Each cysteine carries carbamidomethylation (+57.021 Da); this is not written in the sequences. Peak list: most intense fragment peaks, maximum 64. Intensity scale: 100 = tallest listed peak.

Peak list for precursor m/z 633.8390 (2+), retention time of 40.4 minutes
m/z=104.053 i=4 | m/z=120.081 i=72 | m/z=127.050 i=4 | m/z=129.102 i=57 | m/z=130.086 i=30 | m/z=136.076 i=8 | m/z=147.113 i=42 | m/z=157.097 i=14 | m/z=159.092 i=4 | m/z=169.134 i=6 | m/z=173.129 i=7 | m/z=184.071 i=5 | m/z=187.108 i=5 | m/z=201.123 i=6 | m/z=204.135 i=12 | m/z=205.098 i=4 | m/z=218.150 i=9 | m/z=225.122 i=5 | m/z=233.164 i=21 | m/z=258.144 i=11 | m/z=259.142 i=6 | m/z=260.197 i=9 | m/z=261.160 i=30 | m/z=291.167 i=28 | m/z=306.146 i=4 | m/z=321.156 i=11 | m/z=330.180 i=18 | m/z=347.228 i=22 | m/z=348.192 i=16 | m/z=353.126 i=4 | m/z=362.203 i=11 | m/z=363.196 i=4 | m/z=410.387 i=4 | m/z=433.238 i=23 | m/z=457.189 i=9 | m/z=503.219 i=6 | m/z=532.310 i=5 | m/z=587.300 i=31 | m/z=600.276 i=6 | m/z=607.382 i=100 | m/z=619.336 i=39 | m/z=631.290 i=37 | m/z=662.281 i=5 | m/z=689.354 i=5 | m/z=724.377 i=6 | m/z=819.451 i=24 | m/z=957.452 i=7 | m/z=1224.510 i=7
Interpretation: VGSGFTVSVAASGK
Estimated probability: 99%
PTMs: none | Molecular formula: C55H91N15O19 | Theoretical neutral mass: 1265.6616 Da | Error: +1.5 ppm | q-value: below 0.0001 | Neutral mass: 1265.663 Da
Fragment ions:
* 120.081 = imm F
* 129.102 = a2
* 130.086 = y1-NH3
* 147.113 = y1
* 157.097 = b2
* 173.129 = internal TV-CO
* 187.108 = y2-NH3
* 201.123 = internal TV
* 204.135 = y2
* 205.098 = internal GF
* 258.144 = internal SVA
* 291.167 = y3
* 306.146 = internal GFT
* 330.180 = internal FTV-H2O
* 348.192 = internal FTV
* 362.203 = y4
* 433.238 = y5
* 532.310 = y6
* 619.336 = y7
* 819.451 = y9

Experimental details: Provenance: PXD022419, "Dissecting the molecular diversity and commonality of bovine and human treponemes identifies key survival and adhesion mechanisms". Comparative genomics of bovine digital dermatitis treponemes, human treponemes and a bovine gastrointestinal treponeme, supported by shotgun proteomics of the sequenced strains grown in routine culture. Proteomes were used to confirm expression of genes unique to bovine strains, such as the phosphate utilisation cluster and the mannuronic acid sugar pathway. Sample details: material: cell pellet. Proteins were subjected to digestion with trypsin. Source instrument: Q Exactive.